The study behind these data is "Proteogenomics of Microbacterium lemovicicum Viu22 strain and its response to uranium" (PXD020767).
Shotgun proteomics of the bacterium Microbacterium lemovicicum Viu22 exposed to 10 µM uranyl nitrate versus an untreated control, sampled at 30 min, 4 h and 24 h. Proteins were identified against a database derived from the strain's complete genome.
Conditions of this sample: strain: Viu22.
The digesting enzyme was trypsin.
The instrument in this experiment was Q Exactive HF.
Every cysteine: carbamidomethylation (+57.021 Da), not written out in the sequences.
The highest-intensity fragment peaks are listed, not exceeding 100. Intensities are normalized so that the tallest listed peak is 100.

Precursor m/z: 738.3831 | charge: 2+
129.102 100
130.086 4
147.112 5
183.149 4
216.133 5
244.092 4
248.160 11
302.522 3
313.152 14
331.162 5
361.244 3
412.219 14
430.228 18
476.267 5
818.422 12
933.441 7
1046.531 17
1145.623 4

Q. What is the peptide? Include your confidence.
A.
  DSKVIDGAVDDLTK (confidence 0.99)

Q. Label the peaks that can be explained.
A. y1-H2O+ 129.102 | b4+ 430.228 | y10+ 1046.531 | b3-H2O+ 313.152 | b4-H2O+ 412.219 | y8+ 818.422 | y2+ 248.160 | y9+ 933.441 | b3+ 331.162 | y1+ 147.112 | internal SK 216.133 | y4+ 476.267 | internal DGA 244.092 | y1-NH3+ 130.086 | y3+ 361.244

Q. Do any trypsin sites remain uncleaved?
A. Count: 1. Location: after K3.

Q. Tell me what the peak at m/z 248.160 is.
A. The signal at m/z 248.160 is annotated y2+: the last 2 residues (TK), charge 1+.

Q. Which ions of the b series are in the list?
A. b3 and b4.

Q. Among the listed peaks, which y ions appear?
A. y1, y2, y3, y4, y8, y9 and y10.